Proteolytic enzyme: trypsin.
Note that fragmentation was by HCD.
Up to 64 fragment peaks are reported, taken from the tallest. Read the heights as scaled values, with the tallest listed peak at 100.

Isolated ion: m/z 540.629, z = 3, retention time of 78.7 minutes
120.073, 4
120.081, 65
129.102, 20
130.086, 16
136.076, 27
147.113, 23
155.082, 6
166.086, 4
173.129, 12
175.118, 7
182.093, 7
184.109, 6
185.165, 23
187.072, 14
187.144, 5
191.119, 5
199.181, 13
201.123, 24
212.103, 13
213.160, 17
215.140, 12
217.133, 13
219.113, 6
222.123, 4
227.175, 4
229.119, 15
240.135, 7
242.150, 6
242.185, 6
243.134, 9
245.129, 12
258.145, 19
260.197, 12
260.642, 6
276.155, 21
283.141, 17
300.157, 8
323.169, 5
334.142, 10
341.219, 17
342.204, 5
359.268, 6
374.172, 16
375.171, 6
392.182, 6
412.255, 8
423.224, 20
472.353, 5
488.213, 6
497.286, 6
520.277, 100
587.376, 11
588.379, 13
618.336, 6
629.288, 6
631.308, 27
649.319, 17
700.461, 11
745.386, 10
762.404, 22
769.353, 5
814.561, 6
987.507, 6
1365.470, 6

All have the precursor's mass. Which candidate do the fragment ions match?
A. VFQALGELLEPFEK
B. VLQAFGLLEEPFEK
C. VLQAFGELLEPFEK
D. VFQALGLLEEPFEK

Answer: C
b and y ion matches: 8 for A, 9 for B, 11 for C and 6 for D.

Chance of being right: 99%
Ion assignments: y4 520.28, immonium F 120.08, y5-H2O 631.31, y1 147.11, a2 185.17, y6 762.40, y2 276.16, y1-H2O 129.10, y3 423.22, y2-H2O 258.15, y5 649.32, b3 341.22, b2 213.16, int(EPF) 374.17, y1-NH3 130.09, int(GE) 187.07, int(LL-CO) 199.18, int(PF-CO) 217.13, int(PF) 245.13, int(EL-CO) 215.14, b7 745.39, int(FGE) 334.14, int(EL) 243.13, b4 412.26, int(GEL) 300.16, int(AF) 219.11, y8-NH3 987.51, int(LQ) 242.15, y4^2+ 260.64, int(AF-CO) 191.12, int(LL) 227.18